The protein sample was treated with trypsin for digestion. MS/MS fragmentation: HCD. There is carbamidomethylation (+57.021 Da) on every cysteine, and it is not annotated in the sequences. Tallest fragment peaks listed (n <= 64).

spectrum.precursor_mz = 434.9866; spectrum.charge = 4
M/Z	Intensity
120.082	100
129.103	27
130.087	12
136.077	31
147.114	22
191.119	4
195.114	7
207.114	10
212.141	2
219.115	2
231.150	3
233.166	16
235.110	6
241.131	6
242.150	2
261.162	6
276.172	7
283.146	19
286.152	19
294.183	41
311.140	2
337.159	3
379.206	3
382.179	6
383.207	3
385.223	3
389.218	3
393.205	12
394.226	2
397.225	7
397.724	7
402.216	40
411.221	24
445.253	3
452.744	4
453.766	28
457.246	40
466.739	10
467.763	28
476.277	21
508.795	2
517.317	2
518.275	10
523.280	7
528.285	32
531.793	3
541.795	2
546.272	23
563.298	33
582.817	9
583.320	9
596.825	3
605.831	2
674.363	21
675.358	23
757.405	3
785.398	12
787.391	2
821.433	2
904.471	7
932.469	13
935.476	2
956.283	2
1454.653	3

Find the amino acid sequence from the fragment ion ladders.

The 4+ precursor ion, m/z 434.9866, has neutral mass 1735.917 Da.

y ions: C-terminus first, starting mass water plus a proton (19.018):
y1 147.114: +128.096 = K
y2 294.183: +147.069 = F
y3 457.246: +163.063 = Y
y4 528.285: +71.039 = A
y5 675.358: +147.073 = F
Between the last y ion and the whole peptide (MH+): 1061.57 = unidentified residues

b-ion ladder, read starting at the N-terminus, from a single proton (1.007):
b2 286.152: +285.145 = a mass that would fit E + R, or V + W
b3 383.207: +97.055 = P
b4 546.272: +163.065 = Y
b5 674.363: +128.091 = K
b6 821.433: +147.070 = F

Joining the ladders at b 821.433 and y 675.358: 241.14 = a mass that would fit L/I + Q

Combined: [285.145]PYKF[241.14]FAYFK. These steps give only the mass of each gap.

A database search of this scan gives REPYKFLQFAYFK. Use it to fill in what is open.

RE accounts for the 285.145 gap (calc. 285.144).
LQ accounts for the 241.14 gap (calc. 241.143).
Calculated mass 1735.909 Da; observed 1735.917 Da.

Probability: 99%
Fragment annotation:
imm(F): 120.082
y1-H2O: 129.103
y1-NH3: 130.087
imm(Y): 136.077
y1: 147.114
internal-FA-CO: 191.119
internal-AY-CO: 207.114
internal-FA: 219.115
internal-FL-CO: 233.166
internal-AY: 235.110
internal-LQ: 242.150
internal-FL: 261.162
y2-H2O: 276.172
internal-YF-CO: 283.146
b2: 286.152
y2: 294.183
internal-YF: 311.140
internal-FAY: 382.179
b3: 383.207
internal-PYK: 389.218
b6²⁺: 411.221
y3: 457.246
b7²⁺: 467.763
internal-KFLQ: 517.317
a4: 518.275
b8-NH3²⁺: 523.280
y4: 528.285
b8²⁺: 531.793
b4: 546.272
b5: 674.363
y5: 675.358
b6: 821.433